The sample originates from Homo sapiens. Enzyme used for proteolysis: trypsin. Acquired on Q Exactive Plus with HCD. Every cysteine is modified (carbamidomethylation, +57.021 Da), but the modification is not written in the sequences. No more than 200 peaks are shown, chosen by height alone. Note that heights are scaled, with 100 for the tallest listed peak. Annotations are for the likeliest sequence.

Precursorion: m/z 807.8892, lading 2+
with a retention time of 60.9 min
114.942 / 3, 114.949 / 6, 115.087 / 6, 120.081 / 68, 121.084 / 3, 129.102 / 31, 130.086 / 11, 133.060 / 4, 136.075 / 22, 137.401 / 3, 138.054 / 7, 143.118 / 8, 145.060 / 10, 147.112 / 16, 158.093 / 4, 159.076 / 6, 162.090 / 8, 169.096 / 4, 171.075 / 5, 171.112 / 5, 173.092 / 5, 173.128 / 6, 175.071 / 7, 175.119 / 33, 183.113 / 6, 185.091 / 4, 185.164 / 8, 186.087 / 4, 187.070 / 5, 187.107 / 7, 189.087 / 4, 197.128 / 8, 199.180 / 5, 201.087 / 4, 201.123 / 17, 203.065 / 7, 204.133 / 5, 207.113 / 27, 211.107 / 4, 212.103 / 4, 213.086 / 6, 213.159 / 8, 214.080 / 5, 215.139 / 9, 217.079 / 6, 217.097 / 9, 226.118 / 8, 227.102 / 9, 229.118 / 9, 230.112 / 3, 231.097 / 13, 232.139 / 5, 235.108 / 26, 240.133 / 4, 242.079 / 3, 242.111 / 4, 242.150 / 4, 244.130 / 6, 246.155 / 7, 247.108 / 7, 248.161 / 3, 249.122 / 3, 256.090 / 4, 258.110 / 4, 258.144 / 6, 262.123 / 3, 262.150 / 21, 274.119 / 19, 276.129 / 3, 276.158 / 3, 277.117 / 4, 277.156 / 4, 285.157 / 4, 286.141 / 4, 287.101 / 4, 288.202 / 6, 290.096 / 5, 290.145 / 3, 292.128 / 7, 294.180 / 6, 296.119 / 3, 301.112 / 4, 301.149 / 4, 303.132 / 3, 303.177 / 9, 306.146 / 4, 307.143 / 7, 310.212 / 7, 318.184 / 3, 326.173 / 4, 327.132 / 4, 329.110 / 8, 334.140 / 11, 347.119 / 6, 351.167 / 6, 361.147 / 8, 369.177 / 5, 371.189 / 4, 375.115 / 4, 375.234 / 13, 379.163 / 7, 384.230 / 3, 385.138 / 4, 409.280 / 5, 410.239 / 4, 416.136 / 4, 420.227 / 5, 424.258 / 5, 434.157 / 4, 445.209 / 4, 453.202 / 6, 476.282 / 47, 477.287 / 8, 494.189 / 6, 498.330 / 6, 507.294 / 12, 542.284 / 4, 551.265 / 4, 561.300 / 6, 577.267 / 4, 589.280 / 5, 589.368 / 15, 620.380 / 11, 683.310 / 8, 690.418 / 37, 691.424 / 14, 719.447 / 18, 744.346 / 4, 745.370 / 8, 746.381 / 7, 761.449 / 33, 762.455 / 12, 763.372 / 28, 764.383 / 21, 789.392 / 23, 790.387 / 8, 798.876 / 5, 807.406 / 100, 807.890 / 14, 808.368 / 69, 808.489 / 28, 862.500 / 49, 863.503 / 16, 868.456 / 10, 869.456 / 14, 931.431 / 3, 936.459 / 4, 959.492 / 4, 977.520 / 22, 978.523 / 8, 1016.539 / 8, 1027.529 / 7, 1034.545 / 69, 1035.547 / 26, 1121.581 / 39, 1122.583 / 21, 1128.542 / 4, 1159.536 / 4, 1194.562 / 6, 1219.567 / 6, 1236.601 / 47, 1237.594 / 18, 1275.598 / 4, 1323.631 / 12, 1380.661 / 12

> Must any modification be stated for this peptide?
Yes, specifically deamidation on N5 and deamidation on N8.

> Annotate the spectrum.
175.119,y1
262.150,y2
375.234,y3
476.282,y4
589.368,y5
690.418,y6
761.449,y7
862.500,y8
977.520,y9
1034.545,y10
1121.581,y11
561.300,y11(2+)
1236.601,y12
1323.631,y13
1380.661,y14
235.108,b2
292.128,b3
379.163,b4
494.189,b5
158.093,y1-NH3
1016.539,y10-H2O
1219.567,y12-NH3
217.097,b2-H2O
274.119,b3-H2O
361.147,b4-H2O
207.113,a2
351.167,a4
798.876,p-H2O(2+)
145.060,int. SG
173.092,int. TA
173.128,int. IS-CO
175.071,int. SN(deam)-CO
183.113,int. IS-H2O
197.128,int. TL-H2O
201.123,int. IS
203.065,int. SN(deam)
215.139,int. TL
290.096,int. SN(deam)S
347.119,int. SGSN(deam)
375.115,int. N(deam)SGN(deam)
120.081,immonium F
121.084,immonium F M+1
477.287,y4 M+1
691.424,y6 M+1
762.455,y7 M+1
863.503,y8 M+1
978.523,y9 M+1
1035.547,y10 M+1
1122.583,y11 M+1
1237.594,y12 M+1

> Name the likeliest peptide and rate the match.
FSGSN(deam)SGN(deam)TATLTISR [90%]

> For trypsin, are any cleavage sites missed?
No missed sites.